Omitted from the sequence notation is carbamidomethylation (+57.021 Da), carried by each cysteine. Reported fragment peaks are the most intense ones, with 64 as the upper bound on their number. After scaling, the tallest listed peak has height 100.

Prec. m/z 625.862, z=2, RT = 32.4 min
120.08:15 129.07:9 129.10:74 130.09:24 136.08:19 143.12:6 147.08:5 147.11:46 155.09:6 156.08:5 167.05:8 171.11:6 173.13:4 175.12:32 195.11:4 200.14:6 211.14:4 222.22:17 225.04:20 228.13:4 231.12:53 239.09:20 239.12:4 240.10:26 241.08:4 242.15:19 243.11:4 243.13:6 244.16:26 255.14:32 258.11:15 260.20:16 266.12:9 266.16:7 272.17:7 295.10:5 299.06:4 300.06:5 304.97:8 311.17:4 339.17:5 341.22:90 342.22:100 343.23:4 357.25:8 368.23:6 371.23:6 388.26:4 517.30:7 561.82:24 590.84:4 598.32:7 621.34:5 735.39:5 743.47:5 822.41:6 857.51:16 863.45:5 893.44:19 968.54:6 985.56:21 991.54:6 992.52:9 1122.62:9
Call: KHQNILEQLK
Match confidence: 0.99
Other candidates: -
Elemental formula: C55H95N17O16
Calculated monoisotopic mass: 1249.7143 Da
Share of listed intensity explained: 38%
Bond coverage: 9 of 9
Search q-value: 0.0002
Protein match: LEK1 (Cenpf, Q155P7)
Position in protein: 2316-2325
Taxon: Mus musculus
Fragment matches: y1-H2O at 129.10, y1-NH3 at 130.09, y1 at 147.11, y2 at 260.20, b2 at 266.16, int NIL at 341.22, y3-NH3 at 371.23, y3 at 388.26, y4 at 517.30, y9++ at 561.82, b5 at 621.34, y6 at 743.47, y7 at 857.51, y8-NH3 at 968.54, y8 at 985.56, b8 at 991.54, y9 at 1122.62

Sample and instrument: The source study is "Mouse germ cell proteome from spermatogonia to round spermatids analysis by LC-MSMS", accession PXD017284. Organism of origin: Mus musculus. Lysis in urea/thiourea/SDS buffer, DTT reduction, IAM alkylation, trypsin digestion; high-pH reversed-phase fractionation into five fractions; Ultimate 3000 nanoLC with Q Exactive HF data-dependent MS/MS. Experimental condition: material: male germ cells; fraction: fraction 4. Digest: trypsin. Fragmentation was carried out by HCD, with Q Exactive HF as the instrument.